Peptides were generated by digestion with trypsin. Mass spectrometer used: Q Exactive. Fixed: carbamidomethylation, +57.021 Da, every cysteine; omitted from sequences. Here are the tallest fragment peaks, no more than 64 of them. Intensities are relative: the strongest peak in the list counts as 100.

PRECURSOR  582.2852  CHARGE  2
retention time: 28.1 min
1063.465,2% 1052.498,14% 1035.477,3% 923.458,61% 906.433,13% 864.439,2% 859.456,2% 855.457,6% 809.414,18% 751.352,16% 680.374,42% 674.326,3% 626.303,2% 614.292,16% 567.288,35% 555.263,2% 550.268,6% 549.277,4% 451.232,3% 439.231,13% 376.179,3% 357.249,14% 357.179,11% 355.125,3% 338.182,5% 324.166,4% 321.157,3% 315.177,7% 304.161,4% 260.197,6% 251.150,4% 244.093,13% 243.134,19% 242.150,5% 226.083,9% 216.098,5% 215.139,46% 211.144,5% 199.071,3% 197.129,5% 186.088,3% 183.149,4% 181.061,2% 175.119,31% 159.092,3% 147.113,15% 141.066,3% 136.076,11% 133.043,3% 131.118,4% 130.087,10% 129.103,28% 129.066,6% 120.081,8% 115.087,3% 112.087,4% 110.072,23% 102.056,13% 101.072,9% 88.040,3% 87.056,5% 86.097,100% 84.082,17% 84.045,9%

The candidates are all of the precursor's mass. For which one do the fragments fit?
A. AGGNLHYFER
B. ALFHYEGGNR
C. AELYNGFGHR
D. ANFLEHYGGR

Choice A, AGGNLHYFER. Matched b and y ion counts: 11 for A, 1 for B, 1 for C and 2 for D.

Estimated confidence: near certain
Labelled peaks:
84.045  immonium E-H2O
86.097  immonium L/I
87.056  immonium N
101.072  a2
102.056  immonium E
110.072  immonium H
112.087  immonium R-NH3
120.081  immonium F
129.066  b2
136.076  immonium Y
175.119  y1
186.088  b3
304.161  y2
357.179  b7++
376.179  y5++
451.232  y3
550.268  b6
614.292  y4
751.352  y5
864.439  y6